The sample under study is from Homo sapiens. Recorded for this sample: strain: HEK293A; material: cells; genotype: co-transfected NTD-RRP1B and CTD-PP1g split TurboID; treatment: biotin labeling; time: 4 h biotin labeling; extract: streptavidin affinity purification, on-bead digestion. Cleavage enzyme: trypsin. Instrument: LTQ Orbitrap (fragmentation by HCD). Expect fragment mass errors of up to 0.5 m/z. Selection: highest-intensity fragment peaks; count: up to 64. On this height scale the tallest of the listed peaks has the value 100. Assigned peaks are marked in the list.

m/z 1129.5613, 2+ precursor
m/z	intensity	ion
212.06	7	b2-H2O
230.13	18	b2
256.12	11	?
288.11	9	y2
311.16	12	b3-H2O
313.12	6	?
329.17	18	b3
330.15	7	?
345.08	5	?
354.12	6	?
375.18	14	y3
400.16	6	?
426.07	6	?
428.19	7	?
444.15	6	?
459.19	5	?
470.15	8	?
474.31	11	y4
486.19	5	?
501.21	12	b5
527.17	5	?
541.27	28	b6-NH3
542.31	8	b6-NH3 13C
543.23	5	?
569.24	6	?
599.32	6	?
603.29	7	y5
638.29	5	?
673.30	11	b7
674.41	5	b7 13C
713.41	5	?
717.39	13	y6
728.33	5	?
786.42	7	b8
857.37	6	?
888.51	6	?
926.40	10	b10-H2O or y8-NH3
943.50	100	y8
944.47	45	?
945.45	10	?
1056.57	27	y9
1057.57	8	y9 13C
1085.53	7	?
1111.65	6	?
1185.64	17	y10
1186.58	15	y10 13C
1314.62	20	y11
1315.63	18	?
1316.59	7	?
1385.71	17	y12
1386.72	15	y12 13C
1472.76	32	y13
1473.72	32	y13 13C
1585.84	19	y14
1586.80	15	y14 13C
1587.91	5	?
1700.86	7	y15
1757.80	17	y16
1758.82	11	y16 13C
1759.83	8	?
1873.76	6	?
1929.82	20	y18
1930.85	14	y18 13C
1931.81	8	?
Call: TKVGDGDLSAEEIPENEVSLR, firm
Molecular formula: C94H156N26O38 | Calculated mass: 2257.1074 Da | Intensity explained: 70% | From protein: Ribosomal RNA processing protein 1 homolog B (RRP1B, Q14684) | Protein positions: 237-257 | Organism: Homo sapiens | Neutral mass: 2257.108 Da